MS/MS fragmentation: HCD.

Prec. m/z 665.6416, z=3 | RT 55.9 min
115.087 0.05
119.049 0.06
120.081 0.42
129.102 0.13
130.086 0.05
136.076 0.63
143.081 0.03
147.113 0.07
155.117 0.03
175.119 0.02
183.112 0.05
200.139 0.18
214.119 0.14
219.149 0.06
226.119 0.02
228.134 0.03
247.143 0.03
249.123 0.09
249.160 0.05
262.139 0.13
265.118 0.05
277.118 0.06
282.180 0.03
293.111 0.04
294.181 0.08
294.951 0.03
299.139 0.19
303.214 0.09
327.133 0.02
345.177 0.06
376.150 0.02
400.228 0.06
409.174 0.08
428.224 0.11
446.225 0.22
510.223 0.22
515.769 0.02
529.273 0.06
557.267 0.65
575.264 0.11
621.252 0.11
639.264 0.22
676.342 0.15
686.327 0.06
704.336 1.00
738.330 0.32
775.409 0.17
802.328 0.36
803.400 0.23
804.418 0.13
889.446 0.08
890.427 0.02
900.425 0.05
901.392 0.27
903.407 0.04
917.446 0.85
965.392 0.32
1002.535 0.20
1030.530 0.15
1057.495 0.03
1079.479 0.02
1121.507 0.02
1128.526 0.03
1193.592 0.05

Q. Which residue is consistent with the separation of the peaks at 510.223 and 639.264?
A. For a gap of 129.041, the match is glutamate (E), with residue mass 129.043.

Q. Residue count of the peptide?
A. Residues: 16.

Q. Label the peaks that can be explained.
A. 115.087 [int. AA-CO], 120.081 [imm. F], 129.102 [y1-H2O], 130.086 [y1-NH3], 136.076 [imm. Y], 143.081 [int. AA], 147.113 [y1], 200.139 [int. NI-CO], 214.119 [int. VN], 219.149 [int. FV-CO], 228.134 [int. NI], 247.143 [int. FV], 249.123 [int. EF-CO], 262.139 [y2], 265.118 [int. YE-CO], 277.118 [int. EF], 293.111 [int. YE], 299.139 [int. YY-CO], 327.133 [int. YY], 345.177 [y3-CH4SO], 400.228 [a4], 409.174 [y3], 428.224 [b4], 446.225 [y4-CH4SO], 510.223 [y4], 515.769 [b9++], 529.273 [a5], 557.267 [b5], 575.264 [y5-CH4SO], 621.252 [y5-H2O], 639.264 [y5], 676.342 [a6], 686.327 [b6-H2O], 704.336 [b6], 738.330 [y6-CH4SO], 775.409 [a7], 802.328 [y6], 803.400 [b7], 889.446 [a8], 900.425 [b8-NH3], 901.392 [y7-CH4SO], 917.446 [b8], 965.392 [y7], 1002.535 [a9], 1030.530 [b9], 1128.526 [y9-CH4SO], 1193.592 [b10]

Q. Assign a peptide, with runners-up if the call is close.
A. RAAEEFVNIYYETM[Oxidation]DK
ID confidence: very high, 99%

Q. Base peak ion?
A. You are looking at b6 at m/z 704.336, which corresponds to the first 6 residues (RAAEEF), charge 1+.

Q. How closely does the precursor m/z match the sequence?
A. Referenced to the computed m/z of 665.6437, the error is -3.1 ppm.

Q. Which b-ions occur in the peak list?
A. b4, b5, b6, b7, b8, b9 and b10.